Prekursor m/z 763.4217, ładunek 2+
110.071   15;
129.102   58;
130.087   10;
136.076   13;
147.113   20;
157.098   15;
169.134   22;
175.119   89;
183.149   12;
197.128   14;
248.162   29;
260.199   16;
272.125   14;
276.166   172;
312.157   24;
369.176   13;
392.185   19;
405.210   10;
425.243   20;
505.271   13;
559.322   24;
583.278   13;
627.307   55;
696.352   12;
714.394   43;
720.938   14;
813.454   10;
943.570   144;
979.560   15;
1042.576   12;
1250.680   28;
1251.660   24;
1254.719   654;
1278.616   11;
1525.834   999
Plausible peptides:
1. VGDPVDLVGIRETR - 0.99
Chemical formula: C65H112N20O22 | Protein: Elongation factor Tu (LOC100830133, I1IB68) | Protein's organism: Brachypodium distachyon | Observed mass: 1524.829 Da | Stretches of unproven order: V1-G2, V5-D6, V8-R11
Annotated peaks:
129.102	a2
157.098	b2
169.134	int. PV-28
175.119	y1
197.128	int. PV
272.125	b3
276.166	y2
312.157	int. DPV
369.176	b4
405.210	y3
425.243	int. PVDL
583.278	b6
696.352	b7
714.394	y6-17
813.454	y7-17
943.570	y8
1250.680	b12
1254.719	y11
1525.834	prec

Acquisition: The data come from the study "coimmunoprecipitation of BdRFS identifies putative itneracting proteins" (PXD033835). The sample was sourced from Brachypodium distachyon. Recorded for this sample: material: leaf; health: healthy; extract: co-immunoprecipitation eluate, in-gel trypsin digest. Cleavage enzyme: trypsin. What were the spectra measured on? Q Exactive HF. The peak lists were processed by MaxQuant, which moves fragments of known charge to their 1+ m/z.